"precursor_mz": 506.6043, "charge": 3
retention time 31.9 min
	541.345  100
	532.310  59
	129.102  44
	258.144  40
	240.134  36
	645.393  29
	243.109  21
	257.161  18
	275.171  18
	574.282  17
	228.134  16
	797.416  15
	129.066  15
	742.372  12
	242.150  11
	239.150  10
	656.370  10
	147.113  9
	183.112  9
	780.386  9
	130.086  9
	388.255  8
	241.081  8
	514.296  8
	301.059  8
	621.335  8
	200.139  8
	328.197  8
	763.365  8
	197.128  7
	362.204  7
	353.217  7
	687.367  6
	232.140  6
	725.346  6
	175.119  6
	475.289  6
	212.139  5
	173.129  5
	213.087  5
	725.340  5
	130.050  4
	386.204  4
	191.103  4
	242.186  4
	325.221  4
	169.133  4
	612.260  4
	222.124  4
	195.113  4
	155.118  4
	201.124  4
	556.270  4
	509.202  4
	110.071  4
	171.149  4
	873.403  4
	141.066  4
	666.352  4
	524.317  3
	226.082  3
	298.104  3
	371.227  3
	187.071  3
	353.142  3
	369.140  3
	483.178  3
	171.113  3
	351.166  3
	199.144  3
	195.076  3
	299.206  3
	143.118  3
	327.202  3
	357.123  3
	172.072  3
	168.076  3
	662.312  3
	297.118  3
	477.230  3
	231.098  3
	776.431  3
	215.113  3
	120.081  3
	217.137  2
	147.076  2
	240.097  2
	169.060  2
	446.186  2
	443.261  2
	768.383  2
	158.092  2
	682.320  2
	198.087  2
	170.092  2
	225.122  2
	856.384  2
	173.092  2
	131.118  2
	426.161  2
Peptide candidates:
1) LKEEQNMLGSIQK (0.99)
Mods: none
Theoretical neutral mass: 1516.7919 Da
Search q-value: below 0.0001
Protein: Methyl-accepting chemotaxis (MCP) signaling domain protein (BG04_807, A0A0B6AR98)
Residues whose order the peaks leave open: L1-K2, E4-N6
Fragment matches:
y1-H2O 129.10
y1-NH3 130.09
y1 147.11
b2 242.19
y2-H2O 257.16
y2-NH3 258.14
y2 275.17
b3-H2O 353.22
b3 371.23
int. GSIQ 386.20
y3 388.26
y4 475.29
y5-H2O 514.30
y5 532.31
y6 645.39
b6-NH3 725.35
b6 742.37
y7 776.43
b7-NH3 856.38

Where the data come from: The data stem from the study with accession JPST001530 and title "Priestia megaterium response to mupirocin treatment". The sample was taken from Priestia megaterium NBRC 15308 = ATCC 14581. Recorded for this sample: strain: NBRC 15308 (ATCC 14581). Peptides were produced with trypsin as the protease. Instrument used: Q Exactive.